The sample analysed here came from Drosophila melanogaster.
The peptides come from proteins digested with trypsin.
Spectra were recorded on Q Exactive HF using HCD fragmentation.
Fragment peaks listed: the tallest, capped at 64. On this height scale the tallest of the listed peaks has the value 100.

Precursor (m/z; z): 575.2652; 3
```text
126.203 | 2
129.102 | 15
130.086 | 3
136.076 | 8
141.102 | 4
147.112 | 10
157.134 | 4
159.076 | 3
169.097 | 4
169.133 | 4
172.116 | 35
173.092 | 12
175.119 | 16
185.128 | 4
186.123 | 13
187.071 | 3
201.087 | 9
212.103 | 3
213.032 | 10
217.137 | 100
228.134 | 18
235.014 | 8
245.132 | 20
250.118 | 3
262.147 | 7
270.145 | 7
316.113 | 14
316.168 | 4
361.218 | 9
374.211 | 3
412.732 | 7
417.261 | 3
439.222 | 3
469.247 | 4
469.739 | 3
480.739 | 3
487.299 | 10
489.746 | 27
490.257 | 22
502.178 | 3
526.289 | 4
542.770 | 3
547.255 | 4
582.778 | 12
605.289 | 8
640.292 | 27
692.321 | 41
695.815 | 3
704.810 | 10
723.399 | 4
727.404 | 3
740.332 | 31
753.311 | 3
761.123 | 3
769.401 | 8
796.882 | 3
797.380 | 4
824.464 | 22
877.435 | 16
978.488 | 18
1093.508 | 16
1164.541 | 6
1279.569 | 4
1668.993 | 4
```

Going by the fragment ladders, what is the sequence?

The precursor ion (m/z 575.2652, charge 3+) has a neutral mass of 1722.774 Da.

y ladder from the C-terminus, baseline water + proton = 19.018:
y1 175.119: +156.101 = R
y2 262.147: +87.028 = S
y3 361.218: +99.071 = V
y4 490.257: +129.039 = E
y5 605.289: +115.032 = D
y6 692.321: +87.032 = S
y7 877.435: +185.114 = K(+57.02)
y8 978.488: +101.053 = T
y9 1093.508: +115.020 = D
y10 1164.541: +71.033 = A
y11 1279.569: +115.028 = D
Step from the last y ion to MH+: 444.21 = a gap, not read here

Take a proton (1.007) as the start and read the b series from the N-terminus:
b2 245.132: +244.125 = a gap (could be F + P, or L/I + M, in either order)
b3 316.168: +71.036 = A

Joining the ladders at b 316.168 and y 1279.569: 129.05 = E

Partial sequence: {244.125}AEDADTK(cam)SDEVSR.

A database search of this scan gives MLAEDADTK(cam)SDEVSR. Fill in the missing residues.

- ML: calculated 244.125, observed 244.125
Calculated mass 1722.773 Da; observed 1722.774 Da.

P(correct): 0.90
Peak annotations: internal-LA-CO (157.13), internal-DA-CO (159.08), internal-AE-CO (173.09), y(1) (175.12), internal-LA (185.13), internal-DA (187.07), internal-AE (201.09), a(2) (217.14), b(2) (245.13), y(2) (262.15), internal-AED (316.11), b(3) (316.17), y(3) (361.22), y(7)^2+ (439.22), y(8)-H2O^2+ (480.74), y(8)^2+ (489.75), y(4) (490.26), y(9)^2+ (547.26), y(10)^2+ (582.78), y(5) (605.29), y(11)^2+ (640.29), y(6) (692.32), y(12)-H2O^2+ (695.82), y(12)^2+ (704.81), y(13)^2+ (740.33), y(14)^2+ (796.88), y(14)^2+ iso1 (797.38), y(7) (877.44), y(8) (978.49), y(9) (1093.51), y(10) (1164.54), y(11) (1279.57)